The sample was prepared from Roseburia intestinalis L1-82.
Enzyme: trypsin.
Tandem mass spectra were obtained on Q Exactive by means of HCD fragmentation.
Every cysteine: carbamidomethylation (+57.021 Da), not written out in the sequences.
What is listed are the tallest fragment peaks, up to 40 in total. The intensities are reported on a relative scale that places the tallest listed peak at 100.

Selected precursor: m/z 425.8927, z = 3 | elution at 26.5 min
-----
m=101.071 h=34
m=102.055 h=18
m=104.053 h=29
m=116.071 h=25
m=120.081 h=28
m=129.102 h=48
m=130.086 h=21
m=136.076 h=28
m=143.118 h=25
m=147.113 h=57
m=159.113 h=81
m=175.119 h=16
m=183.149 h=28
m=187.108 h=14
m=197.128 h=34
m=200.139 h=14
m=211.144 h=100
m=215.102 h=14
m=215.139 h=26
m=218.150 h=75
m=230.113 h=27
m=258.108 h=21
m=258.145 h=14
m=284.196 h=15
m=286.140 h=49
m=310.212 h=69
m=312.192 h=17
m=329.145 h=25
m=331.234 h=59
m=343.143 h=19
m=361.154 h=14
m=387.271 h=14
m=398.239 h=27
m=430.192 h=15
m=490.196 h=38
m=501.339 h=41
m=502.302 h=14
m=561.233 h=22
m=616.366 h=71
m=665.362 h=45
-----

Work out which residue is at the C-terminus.
Lysine, symbol K.

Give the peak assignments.
- y1 +K, 147.113
- y2 +A, 218.150
- y3 +L, 331.234
- y5 +GI, 501.339
- y6 +D, 616.366
- b3 +MTQ, 361.154
- b4 +E, 490.196
- b5 +A, 561.233
- y1-18, 129.102
- y1-17, 130.086
- y2-18, 200.139
- b3-18, 343.143
- internal GIL, 284.196
- internal AVD, 286.140
- internal QEA, 329.145
- internal TQEA, 430.192
- Q immonium, 101.071
- E immonium, 102.055
- M immonium, 104.053

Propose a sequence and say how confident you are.
MTQEAVDGILAK
Est. probability: 0.99
Other possibilities: nothing close

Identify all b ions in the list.
b3, b4 and b5.

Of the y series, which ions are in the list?
y1, y2, y3, y5 and y6.